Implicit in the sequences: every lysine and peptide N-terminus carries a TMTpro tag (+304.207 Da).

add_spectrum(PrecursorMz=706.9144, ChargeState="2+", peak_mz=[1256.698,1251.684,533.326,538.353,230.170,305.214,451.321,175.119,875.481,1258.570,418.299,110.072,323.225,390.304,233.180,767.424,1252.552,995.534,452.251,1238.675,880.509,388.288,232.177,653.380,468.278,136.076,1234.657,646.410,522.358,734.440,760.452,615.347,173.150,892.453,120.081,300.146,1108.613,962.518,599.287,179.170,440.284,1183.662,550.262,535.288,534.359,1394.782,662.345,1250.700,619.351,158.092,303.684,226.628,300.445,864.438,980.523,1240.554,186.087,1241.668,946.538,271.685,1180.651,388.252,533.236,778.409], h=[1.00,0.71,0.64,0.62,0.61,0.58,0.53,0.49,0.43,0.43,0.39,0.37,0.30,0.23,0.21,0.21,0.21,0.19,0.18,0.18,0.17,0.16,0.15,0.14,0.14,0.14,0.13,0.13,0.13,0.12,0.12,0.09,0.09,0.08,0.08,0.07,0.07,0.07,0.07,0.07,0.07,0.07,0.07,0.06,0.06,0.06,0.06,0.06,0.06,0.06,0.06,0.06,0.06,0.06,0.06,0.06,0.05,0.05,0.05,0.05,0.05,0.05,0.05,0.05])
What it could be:
#1 LDLNDSK | firm
Chemical formula: C49[13C]14H107N11[15N]4O20 | Calculated mass: 1411.8168 Da | Precursor mass error: -1.8 ppm | Matched intensity: 37% | Protein match: Rho GTPase-activating protein 12 (ARHGAP12, Q8IWW6) | Residues: 713-719 | Taxon: Homo sapiens | Order taken from the database: none
Explained peaks:
  305.214 intact tag
  390.304 a1
  418.299 b1
  451.321 y1
  533.326 b2
  538.353 y2
  646.410 b3
  653.380 y3
  760.452 b4
  767.424 y4
  875.481 b5
  880.509 y5
  962.518 b6
  995.534 y6

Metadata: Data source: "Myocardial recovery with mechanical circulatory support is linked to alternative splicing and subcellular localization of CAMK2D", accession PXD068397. organism=Homo sapiens. Enzyme: trypsin. The spectra were recorded on Q Exactive HF-X. Peaks come from MaxQuant's processed lists, in which most multiply charged fragments are given as 1+.